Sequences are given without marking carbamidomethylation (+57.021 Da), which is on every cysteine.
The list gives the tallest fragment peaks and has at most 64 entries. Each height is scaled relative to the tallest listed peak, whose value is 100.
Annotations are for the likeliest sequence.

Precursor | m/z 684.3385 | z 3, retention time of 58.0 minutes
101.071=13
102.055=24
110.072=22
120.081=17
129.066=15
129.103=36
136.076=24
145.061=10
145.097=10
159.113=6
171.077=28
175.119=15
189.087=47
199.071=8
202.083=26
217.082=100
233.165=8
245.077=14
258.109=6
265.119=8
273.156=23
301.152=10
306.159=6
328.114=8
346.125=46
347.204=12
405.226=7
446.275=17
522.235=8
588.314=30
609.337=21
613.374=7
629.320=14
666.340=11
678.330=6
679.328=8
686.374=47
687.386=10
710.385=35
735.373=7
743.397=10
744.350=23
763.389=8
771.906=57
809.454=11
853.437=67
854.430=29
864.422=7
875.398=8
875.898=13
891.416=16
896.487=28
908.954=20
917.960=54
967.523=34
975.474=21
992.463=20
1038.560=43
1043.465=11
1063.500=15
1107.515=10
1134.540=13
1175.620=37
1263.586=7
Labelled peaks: 217.08 [b2]; 853.44 [y16²⁺]; 771.91 [y15²⁺]; 917.96 [y17²⁺]; 189.09 [a2]; 686.37 [y13²⁺]; 346.13 [b3]; 1038.56 [y10]; 1175.62 [y11]; 710.39 [y6]; 967.52 [y9]; 588.31 [y11²⁺]; 896.49 [y8]; 102.06 [immonium E]; 136.08 [immonium Y]; 110.07 [immonium H]; 609.34 [y5]; 975.47 [y18²⁺]; 908.95 [y17-H2O²⁺]; 446.28 [y4]; 175.12 [y1]; 245.08 [int(DE)]; 347.20 [y3]; 809.45 [y7]; 743.40 [y14²⁺]; 763.39 [y15-NH3²⁺]; 328.11 [b3-H2O]; 265.12 [int(TY)]; 199.07 [b2-H2O]; 405.23 [y7²⁺]; 678.33 [prec-H2O³⁺]
Likeliest peptide: TDEYGNPVHAASVTYVATR
Reliability: 0.99
Next best: nothing close
Calculated mass: 2049.9756 Da
Explained intensity: 66%
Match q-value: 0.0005

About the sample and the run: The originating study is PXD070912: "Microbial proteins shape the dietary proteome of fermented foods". Recorded for this sample: material: tempeh; extract: SDS lysate, S-Trap tryptic peptides. The protein sample was treated with trypsin for digestion. Instrument and fragmentation method: Orbitrap Exploris 480, HCD.